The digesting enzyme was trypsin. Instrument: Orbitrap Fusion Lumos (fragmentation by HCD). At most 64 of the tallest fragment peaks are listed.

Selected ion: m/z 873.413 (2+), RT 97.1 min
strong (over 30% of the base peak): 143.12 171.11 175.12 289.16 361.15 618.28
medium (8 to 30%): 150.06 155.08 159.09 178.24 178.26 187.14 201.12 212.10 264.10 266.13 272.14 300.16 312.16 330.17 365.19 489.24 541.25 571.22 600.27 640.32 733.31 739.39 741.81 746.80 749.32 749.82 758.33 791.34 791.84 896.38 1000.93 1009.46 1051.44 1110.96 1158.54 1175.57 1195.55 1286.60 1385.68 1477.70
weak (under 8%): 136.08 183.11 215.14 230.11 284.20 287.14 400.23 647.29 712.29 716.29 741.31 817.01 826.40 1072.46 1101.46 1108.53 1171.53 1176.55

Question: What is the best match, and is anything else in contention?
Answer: ITDMWVFQHQVPGGM [99%]

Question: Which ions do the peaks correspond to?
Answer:
* 150.06 = y1
* 264.10 = y3
* 361.15 = y4
* 215.14 = b2
* 330.17 = b3
* 647.29 = b5
* 1158.54 = b9
* 1286.60 = b10
* 1385.68 = b11
* 312.16 = b3-H2O
* 187.14 = a2
* 212.10 = int. PGG
* 365.19 = int. HQV
* 541.25 = int. FQHQ
* 159.09 = immonium W

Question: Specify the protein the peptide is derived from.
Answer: Acetyl-CoA carboxylase, biotin carboxyl carrier protein (Moth_1525, Q2RIA5), residues 312 to 326 (shared; other genes: 1).

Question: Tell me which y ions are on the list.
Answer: y1, y3 and y4.

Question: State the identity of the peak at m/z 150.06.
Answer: m/z 150.06 is labelled y1, which refers to the last residue (M), charge 1+.